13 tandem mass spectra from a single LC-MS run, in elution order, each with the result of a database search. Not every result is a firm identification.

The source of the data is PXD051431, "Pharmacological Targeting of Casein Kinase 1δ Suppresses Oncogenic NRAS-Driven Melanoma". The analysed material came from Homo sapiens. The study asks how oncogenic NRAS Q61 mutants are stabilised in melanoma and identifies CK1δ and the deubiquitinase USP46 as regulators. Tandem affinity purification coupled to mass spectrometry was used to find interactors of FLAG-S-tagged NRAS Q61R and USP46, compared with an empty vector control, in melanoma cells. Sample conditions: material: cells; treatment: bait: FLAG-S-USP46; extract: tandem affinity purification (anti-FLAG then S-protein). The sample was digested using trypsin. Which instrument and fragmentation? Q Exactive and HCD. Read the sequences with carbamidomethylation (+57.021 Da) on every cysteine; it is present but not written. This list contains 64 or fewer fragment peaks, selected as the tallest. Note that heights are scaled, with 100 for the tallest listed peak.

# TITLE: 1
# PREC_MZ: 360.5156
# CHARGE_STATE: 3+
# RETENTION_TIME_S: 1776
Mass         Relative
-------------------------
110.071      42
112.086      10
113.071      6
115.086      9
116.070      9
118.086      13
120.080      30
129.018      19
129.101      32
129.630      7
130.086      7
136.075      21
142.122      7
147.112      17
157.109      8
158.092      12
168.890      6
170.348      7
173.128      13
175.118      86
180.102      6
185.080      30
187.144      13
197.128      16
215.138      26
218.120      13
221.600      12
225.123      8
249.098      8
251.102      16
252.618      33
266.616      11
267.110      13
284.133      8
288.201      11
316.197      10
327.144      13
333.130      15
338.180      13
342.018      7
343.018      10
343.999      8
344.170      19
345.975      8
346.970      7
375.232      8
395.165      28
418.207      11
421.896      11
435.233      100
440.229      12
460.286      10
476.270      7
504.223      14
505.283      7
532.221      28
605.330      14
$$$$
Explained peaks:
175.118	y1
338.180	y2
435.233	y3
218.120	y3²⁺
267.110	b2
395.165	b3
532.221	b4
266.616	b4²⁺
157.109	y1-H2O
158.092	y1-NH3
418.207	y3-NH3
249.098	b2-H2O
110.071	imm. H
112.086	imm. R-NH3
136.075	imm. Y
Candidate: [Formyl]-THQHIPYR
ID confidence: strong
Not ruled out: -

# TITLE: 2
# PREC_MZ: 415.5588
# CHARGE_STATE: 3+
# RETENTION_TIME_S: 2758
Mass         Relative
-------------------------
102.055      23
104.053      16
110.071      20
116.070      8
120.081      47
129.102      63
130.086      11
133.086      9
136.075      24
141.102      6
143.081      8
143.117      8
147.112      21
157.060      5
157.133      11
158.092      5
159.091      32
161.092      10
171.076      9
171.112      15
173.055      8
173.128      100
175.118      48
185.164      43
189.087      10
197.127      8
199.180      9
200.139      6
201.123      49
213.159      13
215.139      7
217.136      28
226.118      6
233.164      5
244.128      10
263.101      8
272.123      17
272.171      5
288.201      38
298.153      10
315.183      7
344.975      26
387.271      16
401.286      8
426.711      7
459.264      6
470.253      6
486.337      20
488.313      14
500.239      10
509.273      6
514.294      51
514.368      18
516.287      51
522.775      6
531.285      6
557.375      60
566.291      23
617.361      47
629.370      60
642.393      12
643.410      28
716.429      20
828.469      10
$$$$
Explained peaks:
175.118	y1
288.201	y2
514.294	y4
642.393	y5
828.469	y6
522.775	y8²⁺
566.291	y9²⁺
201.123	b2
158.092	y1-NH3
470.253	y7-H2O²⁺
173.128	a2
102.055	imm. E
159.091	imm. W
Candidate: LSSEWKPEIR
ID confidence: very strong
Not ruled out: -

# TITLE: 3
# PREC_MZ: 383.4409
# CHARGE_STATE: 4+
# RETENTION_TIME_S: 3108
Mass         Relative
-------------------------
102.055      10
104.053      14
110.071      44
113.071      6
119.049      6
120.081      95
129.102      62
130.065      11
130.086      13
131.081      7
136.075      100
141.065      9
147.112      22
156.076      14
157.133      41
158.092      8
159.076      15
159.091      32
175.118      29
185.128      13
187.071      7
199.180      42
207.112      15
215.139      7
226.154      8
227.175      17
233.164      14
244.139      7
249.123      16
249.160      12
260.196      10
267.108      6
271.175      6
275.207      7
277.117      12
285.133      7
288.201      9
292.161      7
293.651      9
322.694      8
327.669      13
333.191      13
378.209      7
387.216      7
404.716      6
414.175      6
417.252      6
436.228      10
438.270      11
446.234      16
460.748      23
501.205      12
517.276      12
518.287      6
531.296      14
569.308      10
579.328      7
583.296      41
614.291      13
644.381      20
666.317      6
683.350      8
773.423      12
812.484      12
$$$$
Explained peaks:
147.112	y1
275.207	y2
438.270	y3
569.308	y4
683.350	y5
159.076	b2
129.102	y1-H2O
130.086	y1-NH3
141.065	b2-H2O
131.081	a2
414.175	int FHE
501.205	int SFHE
102.055	imm. E
104.053	imm. M
110.071	imm. H
120.081	imm. F
136.075	imm. Y
Candidate: ASFHELYNMYKK
ID confidence: strong
Not ruled out: -

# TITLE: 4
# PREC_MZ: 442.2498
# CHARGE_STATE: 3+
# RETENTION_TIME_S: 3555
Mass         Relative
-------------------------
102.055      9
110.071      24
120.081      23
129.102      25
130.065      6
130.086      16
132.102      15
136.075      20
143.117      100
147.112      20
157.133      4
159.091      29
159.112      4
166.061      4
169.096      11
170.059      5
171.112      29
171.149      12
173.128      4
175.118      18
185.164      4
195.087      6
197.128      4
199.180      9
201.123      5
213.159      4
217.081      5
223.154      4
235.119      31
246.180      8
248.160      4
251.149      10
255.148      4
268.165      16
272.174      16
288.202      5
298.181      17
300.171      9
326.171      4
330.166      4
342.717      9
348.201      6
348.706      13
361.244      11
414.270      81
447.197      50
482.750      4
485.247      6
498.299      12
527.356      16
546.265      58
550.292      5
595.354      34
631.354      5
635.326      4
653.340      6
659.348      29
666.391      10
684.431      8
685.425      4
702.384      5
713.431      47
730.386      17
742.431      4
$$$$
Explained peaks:
147.112	y1
248.160	y2
361.244	y3
498.299	y4
595.354	y5
298.181	y5²⁺
666.391	y6
447.197	b3
546.265	b4
659.348	b5
730.386	b6
482.750	b8²⁺
129.102	y1-H2O
130.086	y1-NH3
631.354	a5
348.201	int PHL
110.071	imm. H
120.081	imm. F
Candidate: [Formyl]-RFDVLAPHLTK
ID confidence: moderate
Not ruled out: -

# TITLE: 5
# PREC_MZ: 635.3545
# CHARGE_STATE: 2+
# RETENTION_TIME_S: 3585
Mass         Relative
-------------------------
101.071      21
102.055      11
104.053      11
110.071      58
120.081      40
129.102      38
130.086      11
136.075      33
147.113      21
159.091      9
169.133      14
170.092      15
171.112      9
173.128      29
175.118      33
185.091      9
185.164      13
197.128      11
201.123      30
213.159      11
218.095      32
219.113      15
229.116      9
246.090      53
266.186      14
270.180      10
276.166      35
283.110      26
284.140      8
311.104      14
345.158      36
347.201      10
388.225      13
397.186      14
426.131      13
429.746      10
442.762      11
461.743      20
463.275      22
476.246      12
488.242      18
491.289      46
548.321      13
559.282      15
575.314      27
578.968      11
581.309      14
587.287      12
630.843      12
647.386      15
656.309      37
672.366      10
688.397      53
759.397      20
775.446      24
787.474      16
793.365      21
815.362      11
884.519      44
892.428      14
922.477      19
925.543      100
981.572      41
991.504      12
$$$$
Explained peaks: none
Candidate: no reliable match

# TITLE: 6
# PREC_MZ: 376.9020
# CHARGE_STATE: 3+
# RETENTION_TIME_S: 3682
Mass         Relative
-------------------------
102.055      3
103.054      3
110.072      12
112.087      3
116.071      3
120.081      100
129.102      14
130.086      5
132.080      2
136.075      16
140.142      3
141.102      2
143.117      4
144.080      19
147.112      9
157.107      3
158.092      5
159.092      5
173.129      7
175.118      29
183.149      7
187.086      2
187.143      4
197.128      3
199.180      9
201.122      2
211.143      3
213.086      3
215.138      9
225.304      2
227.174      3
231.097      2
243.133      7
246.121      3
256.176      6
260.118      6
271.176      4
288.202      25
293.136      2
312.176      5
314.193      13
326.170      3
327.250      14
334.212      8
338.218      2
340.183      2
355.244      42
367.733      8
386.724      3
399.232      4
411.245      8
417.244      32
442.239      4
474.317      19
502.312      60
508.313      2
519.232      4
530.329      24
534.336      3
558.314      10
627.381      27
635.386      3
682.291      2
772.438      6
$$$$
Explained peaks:
175.118	y1
288.202	y2
417.244	y3
530.329	y4
627.381	y5
314.193	y5²⁺
256.176	b2
355.244	b3
502.312	b4
157.107	y1-H2O
158.092	y1-NH3
271.176	y2-NH3
399.232	y3-H2O
120.081	b2-NH3²⁺
338.218	b3-NH3
327.250	a3
474.317	a4
183.149	int PL-CO
211.143	int PL
215.138	int LE-CO
243.133	int LE
340.183	int PLE
102.055	imm. E
112.087	imm. R-NH3
Candidate: RVVFPLELR
ID confidence: very strong
Not ruled out: -

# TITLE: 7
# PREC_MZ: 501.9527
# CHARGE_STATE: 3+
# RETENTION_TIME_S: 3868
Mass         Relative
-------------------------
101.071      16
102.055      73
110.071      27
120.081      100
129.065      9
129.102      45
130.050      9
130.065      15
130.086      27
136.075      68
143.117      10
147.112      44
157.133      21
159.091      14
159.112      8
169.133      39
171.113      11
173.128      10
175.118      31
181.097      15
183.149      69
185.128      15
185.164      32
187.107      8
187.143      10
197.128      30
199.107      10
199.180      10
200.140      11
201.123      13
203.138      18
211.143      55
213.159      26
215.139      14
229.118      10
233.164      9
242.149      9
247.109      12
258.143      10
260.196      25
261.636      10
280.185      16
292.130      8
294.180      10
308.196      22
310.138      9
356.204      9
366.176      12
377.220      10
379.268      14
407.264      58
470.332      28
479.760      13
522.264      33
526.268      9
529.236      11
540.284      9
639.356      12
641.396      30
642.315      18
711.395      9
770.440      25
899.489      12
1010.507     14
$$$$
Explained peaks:
147.112	y1
260.196	y2
187.143	y3²⁺
470.332	y4
641.396	y6
770.440	y7
899.489	y8
211.143	b2
308.196	b3
407.264	b4
129.102	y1-H2O
130.086	y1-NH3
540.284	y10-H2O²⁺
183.149	a2
379.268	a4
294.180	int PVP
102.055	imm. E
Candidate: PLPVPTEEGNPLLK
ID confidence: very strong
Not ruled out: -

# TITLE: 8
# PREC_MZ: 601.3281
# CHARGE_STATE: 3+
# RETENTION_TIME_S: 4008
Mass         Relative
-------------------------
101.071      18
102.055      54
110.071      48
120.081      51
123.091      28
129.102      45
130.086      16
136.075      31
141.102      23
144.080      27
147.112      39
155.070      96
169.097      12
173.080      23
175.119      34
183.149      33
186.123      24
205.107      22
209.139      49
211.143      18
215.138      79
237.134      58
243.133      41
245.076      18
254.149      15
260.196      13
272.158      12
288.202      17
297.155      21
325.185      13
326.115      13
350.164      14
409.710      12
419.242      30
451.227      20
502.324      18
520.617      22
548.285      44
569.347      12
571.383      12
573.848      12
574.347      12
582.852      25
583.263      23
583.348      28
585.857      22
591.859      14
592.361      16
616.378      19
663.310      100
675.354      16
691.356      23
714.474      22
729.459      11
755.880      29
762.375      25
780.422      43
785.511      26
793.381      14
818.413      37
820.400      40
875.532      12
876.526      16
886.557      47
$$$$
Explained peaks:
147.112	y1
616.378	y5
729.459	y6
876.526	y7
675.354	y11²⁺
780.422	y13²⁺
520.617	y13³⁺
243.133	b2
129.102	y1-H2O
130.086	y1-NH3
215.138	a2
102.055	imm. E
120.081	imm. F
Candidate: LEPLNEETFINNLKK
ID confidence: strong
Not ruled out: -

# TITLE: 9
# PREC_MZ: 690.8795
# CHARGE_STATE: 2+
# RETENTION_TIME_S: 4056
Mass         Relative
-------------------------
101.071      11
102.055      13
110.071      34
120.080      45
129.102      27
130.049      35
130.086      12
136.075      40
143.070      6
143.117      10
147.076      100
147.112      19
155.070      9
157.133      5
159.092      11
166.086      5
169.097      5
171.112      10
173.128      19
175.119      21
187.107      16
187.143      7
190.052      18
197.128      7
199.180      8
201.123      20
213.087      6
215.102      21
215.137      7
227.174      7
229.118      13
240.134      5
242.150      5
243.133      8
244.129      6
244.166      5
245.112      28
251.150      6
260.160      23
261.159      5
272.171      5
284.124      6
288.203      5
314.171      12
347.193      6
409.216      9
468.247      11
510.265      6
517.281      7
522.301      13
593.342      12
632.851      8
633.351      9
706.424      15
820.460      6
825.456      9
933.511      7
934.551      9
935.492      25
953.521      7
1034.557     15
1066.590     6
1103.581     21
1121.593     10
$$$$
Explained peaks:
147.076	y1
260.160	y2
347.193	y3
201.123	b2
409.216	b4
522.301	b5
593.342	b6
706.424	b7
820.460	b8
935.492	b9
468.247	b9²⁺
1034.557	b10
1121.593	b11
130.049	y1-NH3
242.150	y2-H2O
243.133	y2-NH3
1103.581	b11-H2O
173.128	a2
244.166	a3
169.097	int VS-H2O
187.107	int VS
215.102	int DV
251.150	int HL
101.071	imm. Q
110.071	imm. H
Candidate: SLAHLALNDVSLQ
ID confidence: very strong
Not ruled out: -

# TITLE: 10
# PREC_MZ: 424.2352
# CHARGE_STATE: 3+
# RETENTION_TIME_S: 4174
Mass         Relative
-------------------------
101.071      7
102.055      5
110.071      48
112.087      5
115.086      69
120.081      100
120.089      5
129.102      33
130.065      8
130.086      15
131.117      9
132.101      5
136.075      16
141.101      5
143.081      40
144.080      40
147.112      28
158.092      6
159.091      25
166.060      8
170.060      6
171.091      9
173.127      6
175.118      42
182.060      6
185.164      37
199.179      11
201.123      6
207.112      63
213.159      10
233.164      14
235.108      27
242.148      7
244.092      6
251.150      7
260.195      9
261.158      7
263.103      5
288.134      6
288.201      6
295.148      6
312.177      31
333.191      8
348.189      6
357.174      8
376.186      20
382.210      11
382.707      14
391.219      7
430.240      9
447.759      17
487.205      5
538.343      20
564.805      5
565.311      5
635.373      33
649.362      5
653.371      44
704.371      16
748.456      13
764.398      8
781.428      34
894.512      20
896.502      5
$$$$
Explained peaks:
175.118	y1
312.177	y2
538.343	y4
653.371	y5
781.428	y6
391.219	y6²⁺
894.512	y7
447.759	y7²⁺
564.805	y9²⁺
143.081	b2
158.092	y1-NH3
295.148	y2-NH3
764.398	y6-NH3
382.210	y6-H2O²⁺
382.707	y6-NH3²⁺
115.086	a2
207.112	int SF-CO
233.164	int FL-CO
235.108	int SF
242.148	int LQ
244.092	int QD
251.150	int IH
261.158	int FL
348.189	int SFL
357.174	int LQD
101.071	imm. Q
110.071	imm. H
112.087	imm. R-NH3
120.081	imm. F
565.311	y9²⁺ M+1
Candidate: AASFLQDLIHR
ID confidence: very strong
Not ruled out: -

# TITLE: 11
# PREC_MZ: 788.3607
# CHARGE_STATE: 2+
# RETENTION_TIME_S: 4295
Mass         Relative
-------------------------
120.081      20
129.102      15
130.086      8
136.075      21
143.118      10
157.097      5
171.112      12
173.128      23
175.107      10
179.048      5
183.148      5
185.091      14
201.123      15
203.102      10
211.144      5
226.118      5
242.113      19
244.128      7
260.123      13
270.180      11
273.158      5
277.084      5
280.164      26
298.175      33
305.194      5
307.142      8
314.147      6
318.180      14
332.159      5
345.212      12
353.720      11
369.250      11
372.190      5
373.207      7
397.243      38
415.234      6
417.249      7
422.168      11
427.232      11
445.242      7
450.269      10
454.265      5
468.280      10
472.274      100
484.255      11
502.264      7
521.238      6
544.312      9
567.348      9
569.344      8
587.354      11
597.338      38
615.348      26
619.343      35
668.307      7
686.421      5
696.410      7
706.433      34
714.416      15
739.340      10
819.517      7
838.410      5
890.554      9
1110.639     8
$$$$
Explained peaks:
179.048	y1
307.142	y2
422.168	y3
521.238	y4
668.307	y5
739.340	y6
838.410	y7
201.123	b2
173.128	a2
120.081	imm. F
Candidate: TVM[Oxidation]ENFVAFVDKC
ID confidence: strong
Not ruled out: -

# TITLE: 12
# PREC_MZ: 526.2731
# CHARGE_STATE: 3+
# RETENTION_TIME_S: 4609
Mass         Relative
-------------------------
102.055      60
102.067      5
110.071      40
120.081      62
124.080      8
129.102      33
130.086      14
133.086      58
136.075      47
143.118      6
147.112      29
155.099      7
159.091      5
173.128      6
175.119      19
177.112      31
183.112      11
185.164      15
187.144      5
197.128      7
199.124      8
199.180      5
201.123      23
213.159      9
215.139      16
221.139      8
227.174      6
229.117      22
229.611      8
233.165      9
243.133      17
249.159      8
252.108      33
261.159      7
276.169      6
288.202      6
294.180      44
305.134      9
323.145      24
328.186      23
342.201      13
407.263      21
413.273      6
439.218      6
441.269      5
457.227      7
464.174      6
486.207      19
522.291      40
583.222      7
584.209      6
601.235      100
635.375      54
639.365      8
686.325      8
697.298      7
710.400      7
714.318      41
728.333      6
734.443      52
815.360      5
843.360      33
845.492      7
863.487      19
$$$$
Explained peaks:
147.112	y1
294.180	y2
407.263	y3
522.291	y4
635.375	y5
734.443	y6
863.487	y7
252.108	b2
323.145	b3
486.207	b4
601.235	b5
714.318	b6
843.360	b7
129.102	y1-H2O
130.086	y1-NH3
276.169	y2-H2O
305.134	b3-H2O
583.222	b5-H2O
584.209	b5-NH3
697.298	b6-NH3
686.325	a6
815.360	a7
185.164	int VI-CO
201.123	int DL-CO
213.159	int VI
215.139	int LE-CO
229.117	int DL
233.165	int IF-CO
243.133	int LE
261.159	int IF
328.186	int VID
342.201	int LEV
441.269	int VIDI
457.227	int DLEV
464.174	int NAYD
102.055	imm. E
110.071	imm. H
120.081	imm. F
136.075	imm. Y
Candidate: HNAYDLEVIDIFK
ID confidence: very strong
Not ruled out: -

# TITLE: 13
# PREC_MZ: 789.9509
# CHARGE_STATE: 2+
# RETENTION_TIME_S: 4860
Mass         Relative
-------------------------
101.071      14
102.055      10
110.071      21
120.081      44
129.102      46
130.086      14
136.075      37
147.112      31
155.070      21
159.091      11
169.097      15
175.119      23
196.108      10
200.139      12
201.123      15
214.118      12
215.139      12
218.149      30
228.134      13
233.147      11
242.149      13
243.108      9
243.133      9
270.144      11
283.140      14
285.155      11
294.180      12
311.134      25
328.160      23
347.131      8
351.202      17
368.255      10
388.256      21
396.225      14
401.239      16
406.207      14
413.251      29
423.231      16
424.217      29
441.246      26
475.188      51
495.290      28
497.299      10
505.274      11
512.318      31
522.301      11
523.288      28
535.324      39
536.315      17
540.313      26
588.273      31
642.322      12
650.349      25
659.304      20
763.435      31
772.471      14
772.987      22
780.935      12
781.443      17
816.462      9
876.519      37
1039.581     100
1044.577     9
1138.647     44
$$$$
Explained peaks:
147.112	y1
218.149	y2
388.256	y4
535.324	y5
650.349	y6
763.435	y7
876.519	y8
1039.581	y9
1138.647	y10
214.118	b2
328.160	b3
441.246	b4
540.313	b5
816.462	b7
1044.577	b9
130.086	y1-NH3
200.139	y2-H2O
201.123	y2-NH3
196.108	b2-H2O
311.134	b3-NH3
423.231	b4-H2O
424.217	b4-NH3
522.301	b5-H2O
523.288	b5-NH3
129.102	a1
413.251	a4
512.318	a5
780.935	p-H2O²⁺
228.134	int NL
242.149	int GLA
285.155	int GNL
120.081	imm. F
136.075	imm. Y
781.443	p-H2O²⁺ M+1
Candidate: [Formyl]-KGNLVYIIDFGLAK
ID confidence: strong
Not ruled out: -